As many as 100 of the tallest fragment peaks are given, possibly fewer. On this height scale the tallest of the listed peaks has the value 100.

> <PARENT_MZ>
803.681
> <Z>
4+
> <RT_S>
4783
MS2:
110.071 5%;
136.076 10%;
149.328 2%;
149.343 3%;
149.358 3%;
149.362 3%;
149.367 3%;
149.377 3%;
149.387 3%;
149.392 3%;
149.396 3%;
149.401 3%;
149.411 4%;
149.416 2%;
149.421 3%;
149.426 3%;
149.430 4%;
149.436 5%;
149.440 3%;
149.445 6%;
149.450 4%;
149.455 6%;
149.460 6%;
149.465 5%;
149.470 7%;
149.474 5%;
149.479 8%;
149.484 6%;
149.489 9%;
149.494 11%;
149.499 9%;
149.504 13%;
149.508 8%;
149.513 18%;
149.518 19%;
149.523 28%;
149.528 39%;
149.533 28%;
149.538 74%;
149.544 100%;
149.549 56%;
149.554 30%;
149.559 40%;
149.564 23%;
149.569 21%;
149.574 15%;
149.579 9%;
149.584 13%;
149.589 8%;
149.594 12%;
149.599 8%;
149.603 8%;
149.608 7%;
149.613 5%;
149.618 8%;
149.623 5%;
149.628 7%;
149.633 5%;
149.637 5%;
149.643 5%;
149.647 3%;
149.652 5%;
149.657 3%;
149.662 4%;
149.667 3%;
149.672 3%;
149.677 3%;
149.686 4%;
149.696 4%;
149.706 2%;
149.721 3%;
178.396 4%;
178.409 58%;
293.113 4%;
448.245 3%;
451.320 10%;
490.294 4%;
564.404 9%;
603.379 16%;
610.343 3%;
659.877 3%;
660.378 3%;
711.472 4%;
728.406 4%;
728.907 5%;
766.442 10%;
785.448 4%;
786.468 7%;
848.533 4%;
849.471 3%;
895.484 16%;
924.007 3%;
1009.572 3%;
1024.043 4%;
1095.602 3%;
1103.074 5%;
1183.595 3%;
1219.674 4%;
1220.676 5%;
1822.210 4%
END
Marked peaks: y1 at 451.320, y2 at 564.404, y3 at 711.472, y4 at 848.533, y8 at 1219.674, y8(2+) at 610.343, y9(2+) at 659.877, y10(2+) at 728.406, y12(2+) at 849.471, b2 at 490.294, b3 at 603.379, b4 at 766.442, b5 at 895.484, b7 at 1095.602, immonium H at 110.071, immonium Y at 136.076, y9(2+) iso1 at 660.378, y10(2+) iso1 at 728.907, y8 iso1 at 1220.676
Interpretation: (+304.21)-QGLYELSASNFELHVAQGDHFIK(+304.21)
Confidence in the match: strong
Modified residues: a TMTpro tag on the N-terminus and a TMTpro tag on K23
Backbone bonds with an ion: 13 of 22
Protein: Thioredoxin domain-containing protein 5 (TXNDC5, Q8NBS9)
Position in protein: 189-211
Measured neutral mass: 3210.695 Da

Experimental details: Sampled organism(s): Homo sapiens. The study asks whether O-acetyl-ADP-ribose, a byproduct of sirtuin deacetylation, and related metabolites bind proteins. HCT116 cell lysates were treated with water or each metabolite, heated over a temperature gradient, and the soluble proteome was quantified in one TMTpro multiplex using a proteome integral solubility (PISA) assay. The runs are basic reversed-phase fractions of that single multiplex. Digest: trypsin. The spectra come from Orbitrap Fusion Lumos, and fragmentation was by HCD.